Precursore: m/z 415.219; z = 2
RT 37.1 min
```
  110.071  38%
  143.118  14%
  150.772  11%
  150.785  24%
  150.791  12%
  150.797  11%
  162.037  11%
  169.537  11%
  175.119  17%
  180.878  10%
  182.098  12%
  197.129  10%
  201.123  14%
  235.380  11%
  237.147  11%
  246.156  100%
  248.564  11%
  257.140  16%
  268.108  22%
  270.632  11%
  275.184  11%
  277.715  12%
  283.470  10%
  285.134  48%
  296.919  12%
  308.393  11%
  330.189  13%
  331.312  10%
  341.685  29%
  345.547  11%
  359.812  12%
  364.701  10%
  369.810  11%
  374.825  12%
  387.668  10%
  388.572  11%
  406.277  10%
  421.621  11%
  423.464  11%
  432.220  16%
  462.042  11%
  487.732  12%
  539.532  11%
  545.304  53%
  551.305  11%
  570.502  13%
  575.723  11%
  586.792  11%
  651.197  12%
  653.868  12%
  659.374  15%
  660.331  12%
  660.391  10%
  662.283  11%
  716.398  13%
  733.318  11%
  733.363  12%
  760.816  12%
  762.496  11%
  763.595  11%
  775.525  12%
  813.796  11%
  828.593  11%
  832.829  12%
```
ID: FHLADAR
Estimated confidence: 99%
PTMs: none; Explained intensity: 32%; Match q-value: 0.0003; From protein: NAD-dependent epimerase/dehydratase (EZY22, A2PZD2); Location: 38-44; Taxon: Chlamydomonas reinhardtii
Ion assignments:
175.119,y1
246.156,y2
432.220,y4
545.304,y5
341.685,y6++
285.134,b2
257.140,a2
110.071,immonium H

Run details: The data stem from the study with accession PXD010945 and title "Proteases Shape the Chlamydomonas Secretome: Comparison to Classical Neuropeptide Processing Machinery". Organism of origin: Chlamydomonas reinhardtii. Sample details: material: soluble secretome of mating gametes; extract: SDS-PAGE gel slice, tryptic digest. The protease used was trypsin. Tandem mass spectra were obtained on Orbitrap Fusion.